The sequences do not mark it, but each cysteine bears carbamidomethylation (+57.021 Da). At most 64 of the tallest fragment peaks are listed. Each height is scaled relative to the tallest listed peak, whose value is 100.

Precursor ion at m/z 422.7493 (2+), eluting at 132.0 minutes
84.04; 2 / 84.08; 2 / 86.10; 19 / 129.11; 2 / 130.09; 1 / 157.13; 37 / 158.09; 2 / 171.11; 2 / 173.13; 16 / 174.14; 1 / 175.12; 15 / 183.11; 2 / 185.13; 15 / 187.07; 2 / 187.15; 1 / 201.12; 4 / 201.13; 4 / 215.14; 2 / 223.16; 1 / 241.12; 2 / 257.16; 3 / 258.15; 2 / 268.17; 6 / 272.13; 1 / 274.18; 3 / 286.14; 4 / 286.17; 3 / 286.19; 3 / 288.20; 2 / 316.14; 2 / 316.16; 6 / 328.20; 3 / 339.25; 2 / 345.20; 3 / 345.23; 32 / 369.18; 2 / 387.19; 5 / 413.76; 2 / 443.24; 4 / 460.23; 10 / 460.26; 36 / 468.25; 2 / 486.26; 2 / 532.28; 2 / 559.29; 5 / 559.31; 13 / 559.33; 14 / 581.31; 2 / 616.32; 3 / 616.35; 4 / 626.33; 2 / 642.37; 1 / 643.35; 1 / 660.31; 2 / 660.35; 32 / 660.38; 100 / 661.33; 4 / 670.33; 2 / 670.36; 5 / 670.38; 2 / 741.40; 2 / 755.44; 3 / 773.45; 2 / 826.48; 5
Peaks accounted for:
175.12,y1
274.18,y2
345.23,y3
460.26,y4
559.31,y5
660.38,y6
773.45,y7
185.13,b2
286.17,b3
670.38,b7
158.09,y1-NH3
257.16,y2-NH3
328.20,y3-NH3
443.24,y4-NH3
642.37,y6-H2O
643.35,y6-NH3
755.44,y7-H2O
268.17,b3-H2O
157.13,a2
171.11,int. AV
187.07,int. DA
215.14,int. IT
286.14,int. VDA
316.16,int. TVD
387.19,int. TVDA
86.10,imm L/I
Best hit: AITVDAVR
Confidence in the match: confident
Bonds covered: 7 of 7; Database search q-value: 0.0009; Neutral mass: 843.484 Da; Residues whose order the peaks leave open: none

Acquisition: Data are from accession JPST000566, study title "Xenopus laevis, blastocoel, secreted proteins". The material is from Xenopus laevis. Digestion enzyme: trypsin.